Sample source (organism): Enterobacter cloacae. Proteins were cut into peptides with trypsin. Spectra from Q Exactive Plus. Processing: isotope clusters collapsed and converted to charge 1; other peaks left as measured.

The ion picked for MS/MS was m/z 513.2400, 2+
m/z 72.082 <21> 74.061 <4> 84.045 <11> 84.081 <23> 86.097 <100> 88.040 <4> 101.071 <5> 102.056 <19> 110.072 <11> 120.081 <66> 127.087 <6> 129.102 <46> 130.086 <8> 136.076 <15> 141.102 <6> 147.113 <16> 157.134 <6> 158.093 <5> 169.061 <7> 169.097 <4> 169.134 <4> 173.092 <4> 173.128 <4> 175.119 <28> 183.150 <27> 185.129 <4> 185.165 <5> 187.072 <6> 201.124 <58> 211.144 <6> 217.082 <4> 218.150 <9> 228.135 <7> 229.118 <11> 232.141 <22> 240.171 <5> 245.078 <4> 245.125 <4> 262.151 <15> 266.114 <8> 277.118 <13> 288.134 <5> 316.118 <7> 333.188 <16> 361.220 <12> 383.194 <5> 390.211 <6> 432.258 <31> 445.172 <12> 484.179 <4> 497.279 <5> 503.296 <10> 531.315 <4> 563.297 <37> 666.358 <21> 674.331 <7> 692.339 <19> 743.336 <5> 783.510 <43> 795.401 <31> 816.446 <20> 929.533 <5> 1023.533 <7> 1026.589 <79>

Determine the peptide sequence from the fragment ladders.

The precursor's neutral mass is 1024.465 Da, given m/z 513.2400 and charge 2+.

In the y series, reading runs from the C-terminus and begins at water plus a proton (19.018):
y1 175.119: +156.101 = R
y2 262.151: +87.032 = S
y3 361.220: +99.069 = V
y4 432.258: +71.038 = A
y5 563.297: +131.039 = M
y6 692.339: +129.042 = E
Spacing between the final y ion and MH+: 333.13 = a gap that could be F + W, or M(+15.99) + W

Together the steps give <gap 333.13>EMAVSR, with each open stretch written as its mass.

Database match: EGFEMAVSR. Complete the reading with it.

333.13: EGF, 333.132 by calculation
Whole peptide: calculated 1024.465 Da, measured 1024.465.

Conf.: confident, 99%
Assignments:
immonium F	120.081
y5	563.297
y4	432.258
y1	175.119
immonium V	72.082
y6	692.339
a1	102.056
y2	262.151
b4-H2O	445.172
y3	361.220
immonium E-H2O	84.045
b2-H2O	169.061
y6-H2O	674.331
b2	187.072
y1-NH3	158.093
y2-NH3	245.125